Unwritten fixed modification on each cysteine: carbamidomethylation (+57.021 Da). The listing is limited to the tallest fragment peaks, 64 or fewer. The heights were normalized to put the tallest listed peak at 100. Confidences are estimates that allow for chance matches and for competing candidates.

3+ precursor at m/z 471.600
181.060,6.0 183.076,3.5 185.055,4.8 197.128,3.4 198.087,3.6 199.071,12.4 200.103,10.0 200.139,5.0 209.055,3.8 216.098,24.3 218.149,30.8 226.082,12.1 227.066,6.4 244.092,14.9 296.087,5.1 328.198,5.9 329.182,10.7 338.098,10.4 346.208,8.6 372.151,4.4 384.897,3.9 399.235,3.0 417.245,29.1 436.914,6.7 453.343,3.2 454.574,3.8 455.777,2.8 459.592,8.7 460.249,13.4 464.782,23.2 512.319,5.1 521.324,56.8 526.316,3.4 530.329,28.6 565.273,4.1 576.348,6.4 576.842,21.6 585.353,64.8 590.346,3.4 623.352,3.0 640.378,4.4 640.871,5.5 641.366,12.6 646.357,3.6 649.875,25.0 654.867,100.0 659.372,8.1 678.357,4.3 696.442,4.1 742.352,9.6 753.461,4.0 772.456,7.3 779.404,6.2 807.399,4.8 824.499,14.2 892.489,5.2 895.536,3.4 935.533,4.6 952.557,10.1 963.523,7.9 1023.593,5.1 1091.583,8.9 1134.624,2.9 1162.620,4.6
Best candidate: NEQLRLELAQAK (0.99)
Chemical formula: C60H105N19O20; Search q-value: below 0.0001; Source protein: Protein CASP (CTHT_0067910, G0SGX5); Position in protein: 270-281; Organism: Chaetomium thermophilum; Observed mass: 1411.778 Da; Order not fixed by the main ion series: A11-K12
Peak annotations:
y(10)++ 585.353
y(9)++ 521.324
y(2)+ 218.149
y(4)+ 417.245
y(5)+ 530.329
y(11)++ 649.875
a(2)+ 216.098
y(8)++ 464.782
y(10)-NH3++ 576.842
b(2)+ 244.092
y(6)-H2O+ 641.366
b(2)-H2O+ 226.082
y(3)-NH3+ 329.182
internal AQ 200.103
y(3)+ 346.208
y(6)+ 659.372
y(7)+ 772.456
y(10)-H2O++ 576.348
b(2)-NH3+ 227.066
y(3)-H2O+ 328.198
y(11)-H2O++ 640.871
y(9)-H2O++ 512.319
y(2)-H2O+ 200.139
b(3)+ 372.151
y(4)-H2O+ 399.235
y(8)-H2O++ 455.777

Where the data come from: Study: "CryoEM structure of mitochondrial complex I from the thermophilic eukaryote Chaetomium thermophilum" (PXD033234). The sample material stems from Thermochaetoides thermophila. Conditions of this sample: material: purified mitochondrial complex I. The proteins had been digested by trypsin. Tandem mass spectra were obtained on Orbitrap Fusion Lumos by means of HCD fragmentation.